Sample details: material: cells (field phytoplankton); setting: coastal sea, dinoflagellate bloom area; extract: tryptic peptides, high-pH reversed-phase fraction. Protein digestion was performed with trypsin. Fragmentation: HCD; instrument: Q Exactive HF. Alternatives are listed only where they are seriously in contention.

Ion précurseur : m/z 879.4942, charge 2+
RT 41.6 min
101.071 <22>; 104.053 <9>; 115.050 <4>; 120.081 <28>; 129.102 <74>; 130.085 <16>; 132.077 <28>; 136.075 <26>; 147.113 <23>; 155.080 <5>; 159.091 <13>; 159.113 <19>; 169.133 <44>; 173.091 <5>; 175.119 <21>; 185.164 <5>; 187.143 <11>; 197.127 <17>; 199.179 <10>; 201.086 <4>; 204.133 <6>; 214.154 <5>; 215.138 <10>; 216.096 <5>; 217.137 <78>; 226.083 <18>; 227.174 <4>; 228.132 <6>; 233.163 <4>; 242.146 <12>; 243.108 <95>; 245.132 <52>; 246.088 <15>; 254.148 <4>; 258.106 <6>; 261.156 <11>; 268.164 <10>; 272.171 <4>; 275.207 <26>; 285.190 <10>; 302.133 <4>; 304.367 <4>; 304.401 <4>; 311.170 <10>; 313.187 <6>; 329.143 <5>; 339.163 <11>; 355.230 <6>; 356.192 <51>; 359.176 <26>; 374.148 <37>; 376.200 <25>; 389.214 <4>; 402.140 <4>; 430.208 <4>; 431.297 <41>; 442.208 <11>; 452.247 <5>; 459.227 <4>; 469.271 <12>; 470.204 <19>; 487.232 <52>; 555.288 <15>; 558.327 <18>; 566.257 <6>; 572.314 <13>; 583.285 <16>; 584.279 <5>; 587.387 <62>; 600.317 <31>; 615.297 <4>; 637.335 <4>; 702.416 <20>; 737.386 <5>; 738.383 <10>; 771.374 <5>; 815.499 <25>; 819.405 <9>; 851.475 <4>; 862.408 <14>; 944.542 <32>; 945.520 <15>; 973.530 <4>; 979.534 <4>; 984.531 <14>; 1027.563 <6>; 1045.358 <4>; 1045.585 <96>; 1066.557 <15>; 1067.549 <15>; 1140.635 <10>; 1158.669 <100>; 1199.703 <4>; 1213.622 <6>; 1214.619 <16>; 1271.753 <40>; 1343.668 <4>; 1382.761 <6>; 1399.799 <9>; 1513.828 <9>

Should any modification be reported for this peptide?
No, none to report.

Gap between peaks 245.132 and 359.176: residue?
The spacing comes out at 114.044. That corresponds to asparagine (N), residue mass 114.043.

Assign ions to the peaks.
y1	147.113
y2	275.207
y4	431.297
y6	587.387
y7	702.416
y8	815.499
y9	944.542
y10	1045.585
y11	1158.669
y12	1271.753
y13	1399.799
b2	245.132
b3	359.176
b4	487.232
b5	600.317
y1-18	129.102
y1-17	130.085
b4-17	470.204
b5-17	583.285
a2	217.137
internal LT-28	187.143
internal LT-18	197.127
internal LL-28	199.179
internal LT	215.138
internal LL	227.174
internal NQ	243.108
internal MN	246.088
internal GVK	285.190
internal GVGV	313.187
internal DGVG	329.143
internal NQL	356.192
internal MNQ	374.148
imm Q	101.071
imm M	104.053

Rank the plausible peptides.
#1 IMNQLLTEIDGVGVKK (secure, 99%)

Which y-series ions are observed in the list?
y1, y2, y4, y6, y7, y8, y9, y10, y11, y12 and y13.

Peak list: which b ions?
b2, b3, b4 and b5.

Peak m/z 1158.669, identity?
m/z 1158.669 is assigned as y11, that is, the last 11 residues (LTEIDGVGVKK), charge 1+.